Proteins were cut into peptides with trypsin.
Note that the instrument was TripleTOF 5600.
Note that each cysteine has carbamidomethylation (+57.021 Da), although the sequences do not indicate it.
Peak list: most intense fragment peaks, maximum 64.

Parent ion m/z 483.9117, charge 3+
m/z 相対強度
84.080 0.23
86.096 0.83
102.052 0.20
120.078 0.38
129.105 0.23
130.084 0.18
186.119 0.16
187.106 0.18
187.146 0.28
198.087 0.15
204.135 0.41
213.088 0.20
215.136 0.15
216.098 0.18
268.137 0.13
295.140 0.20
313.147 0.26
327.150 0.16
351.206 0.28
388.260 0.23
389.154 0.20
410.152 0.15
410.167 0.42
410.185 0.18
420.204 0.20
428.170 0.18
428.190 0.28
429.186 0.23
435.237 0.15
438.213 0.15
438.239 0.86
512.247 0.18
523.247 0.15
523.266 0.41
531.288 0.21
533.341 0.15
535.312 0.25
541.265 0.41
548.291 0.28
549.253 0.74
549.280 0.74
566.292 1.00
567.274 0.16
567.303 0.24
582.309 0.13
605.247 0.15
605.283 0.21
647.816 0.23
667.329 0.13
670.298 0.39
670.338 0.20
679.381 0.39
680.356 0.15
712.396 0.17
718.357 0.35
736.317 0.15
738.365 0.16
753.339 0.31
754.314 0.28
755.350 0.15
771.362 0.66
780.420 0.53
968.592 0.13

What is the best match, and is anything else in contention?
DPNTIETLQSFGK
Estimated confidence: confident

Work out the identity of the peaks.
{"immonium K-NH3": 84.08, "immonium L/I": 86.10, "immonium F": 120.08, "y1-NH3": 130.08, "y2-NH3": 187.11, "int. NT-H2O": 198.09, "y2": 204.14, "b2": 213.09, "int. NT": 216.10, "y3": 351.21, "b4-H2O": 410.17, "b4": 428.17, "y4": 438.24, "b5-H2O": 523.25, "b5": 541.27, "y5-H2O": 548.29, "y5": 566.29, "b6": 670.30, "y6": 679.38, "b7-H2O": 753.34, "b7-NH3": 754.31, "b7": 771.36, "y7": 780.42}

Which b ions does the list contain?
b2, b4, b5, b6 and b7.

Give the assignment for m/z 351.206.
The peak at m/z 351.206 belongs to y3, i.e. the last 3 residues (FGK), charge 1+.

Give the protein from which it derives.
Presequence protease, mitochondrial (PITRM1, Q5JRX3), residues 925 to 937.